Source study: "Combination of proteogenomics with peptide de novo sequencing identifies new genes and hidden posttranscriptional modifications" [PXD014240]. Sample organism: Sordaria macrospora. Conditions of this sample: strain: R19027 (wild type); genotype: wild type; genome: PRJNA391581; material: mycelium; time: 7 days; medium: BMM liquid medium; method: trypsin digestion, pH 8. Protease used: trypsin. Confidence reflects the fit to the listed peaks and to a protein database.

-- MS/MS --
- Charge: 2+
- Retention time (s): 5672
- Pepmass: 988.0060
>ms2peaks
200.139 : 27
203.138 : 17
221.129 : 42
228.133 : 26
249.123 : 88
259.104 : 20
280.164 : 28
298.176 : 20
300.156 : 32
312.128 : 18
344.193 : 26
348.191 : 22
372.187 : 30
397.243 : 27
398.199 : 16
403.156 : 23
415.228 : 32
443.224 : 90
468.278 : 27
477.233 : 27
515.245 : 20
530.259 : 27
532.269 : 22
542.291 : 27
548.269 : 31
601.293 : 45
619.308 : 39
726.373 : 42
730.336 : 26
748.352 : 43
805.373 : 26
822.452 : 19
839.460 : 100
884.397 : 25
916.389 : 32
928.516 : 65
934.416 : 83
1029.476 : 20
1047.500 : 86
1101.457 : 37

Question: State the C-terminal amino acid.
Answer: Alanine (A).

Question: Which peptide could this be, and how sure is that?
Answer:
1) TFVEAAEGELPSLVAGSNIA	99%

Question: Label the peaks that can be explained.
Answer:
* 200.139 = internal NI-CO
* 203.138 = y(2)
* 221.129 = a(2)
* 228.133 = internal NI
* 249.123 = b(2)
* 259.104 = internal GSN
* 280.164 = internal LPS-H2O
* 298.176 = internal LPS
* 300.156 = y(3)-NH3
* 348.191 = b(3)
* 372.187 = internal GSNI
* 397.243 = internal PSLV
* 443.224 = y(5)-H2O
* 468.278 = internal PSLVA
* 477.233 = b(4)
* 515.245 = y(6)-NH3
* 530.259 = b(5)-H2O
* 532.269 = y(6)
* 548.269 = b(5)
* 601.293 = b(6)-H2O
* 619.308 = b(6)
* 730.336 = b(7)-H2O
* 748.352 = b(7)
* 805.373 = b(8)
* 928.516 = y(10)
* 934.416 = b(9)
* 1029.476 = b(10)-H2O
* 1047.500 = b(10)